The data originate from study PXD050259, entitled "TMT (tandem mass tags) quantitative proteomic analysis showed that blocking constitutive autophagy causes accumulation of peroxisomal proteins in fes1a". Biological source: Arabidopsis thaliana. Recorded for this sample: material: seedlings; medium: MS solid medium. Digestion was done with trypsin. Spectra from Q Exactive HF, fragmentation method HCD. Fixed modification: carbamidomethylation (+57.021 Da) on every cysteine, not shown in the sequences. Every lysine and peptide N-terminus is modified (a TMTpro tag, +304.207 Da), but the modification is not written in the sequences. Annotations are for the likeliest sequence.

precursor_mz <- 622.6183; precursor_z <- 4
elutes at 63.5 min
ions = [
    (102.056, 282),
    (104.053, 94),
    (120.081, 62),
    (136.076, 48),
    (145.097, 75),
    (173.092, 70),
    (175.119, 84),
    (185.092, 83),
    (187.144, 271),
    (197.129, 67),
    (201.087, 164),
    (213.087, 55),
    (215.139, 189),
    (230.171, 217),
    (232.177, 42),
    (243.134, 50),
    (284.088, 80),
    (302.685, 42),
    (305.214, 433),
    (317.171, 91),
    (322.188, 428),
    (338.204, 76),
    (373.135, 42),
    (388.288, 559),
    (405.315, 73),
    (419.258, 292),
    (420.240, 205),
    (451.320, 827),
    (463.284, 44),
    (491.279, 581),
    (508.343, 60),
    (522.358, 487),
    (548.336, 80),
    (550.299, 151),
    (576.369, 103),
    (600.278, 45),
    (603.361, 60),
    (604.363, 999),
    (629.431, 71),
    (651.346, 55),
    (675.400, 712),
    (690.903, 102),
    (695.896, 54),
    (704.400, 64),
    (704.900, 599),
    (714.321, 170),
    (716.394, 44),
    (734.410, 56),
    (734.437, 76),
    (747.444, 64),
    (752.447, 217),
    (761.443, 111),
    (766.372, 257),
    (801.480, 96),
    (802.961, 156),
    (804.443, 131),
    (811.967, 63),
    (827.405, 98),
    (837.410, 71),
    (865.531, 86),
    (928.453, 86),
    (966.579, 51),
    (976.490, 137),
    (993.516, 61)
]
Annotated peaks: 102.056 imm(E); 145.097 int(TA-CO); 173.092 int(TA); 187.144 int(IT-CO); 197.129 int(IT-H2O); 201.087 int(AE); 215.139 int(IT); 243.134 int(LE); 305.214 cleaved tag; 373.135 int(AEGD); 420.240 b1; 451.320 y1; 463.284 a2; 491.279 b2; 522.358 y2; 548.336 int(DK); 576.369 a3; 604.363 b3; 675.400 b4; 695.896 b8-H2O^2; 704.900 b8^2; 734.437 y4-H2O; 752.447 y4; 761.443 b9^2; 802.961 b10-H2O^2; 804.443 b5; 811.967 b10^2; 865.531 y5; 966.579 y6; 976.490 b7
Likeliest peptide: DALAEGDKITLETAK
Confidence in the match: confident, 99%
Molecular formula: C91[13C]21H190N20[15N]6O35; Monoisotopic mass: 2486.4414 Da; Intensity explained: 65%; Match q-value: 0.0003; Observed mass: 2486.444 Da; Residues whose order the peaks leave open: G6-D7, E12-T13
Likely interfering peptide: NMTDATTLNYDFR, 3+, precursor 622.64. Ions: 175.119 y1; 322.188 y2; 550.299 b2; 600.278 y4; 651.346 b3; 714.321 y5; 766.372 b4; 827.405 y6; 837.410 b5; 928.453 y7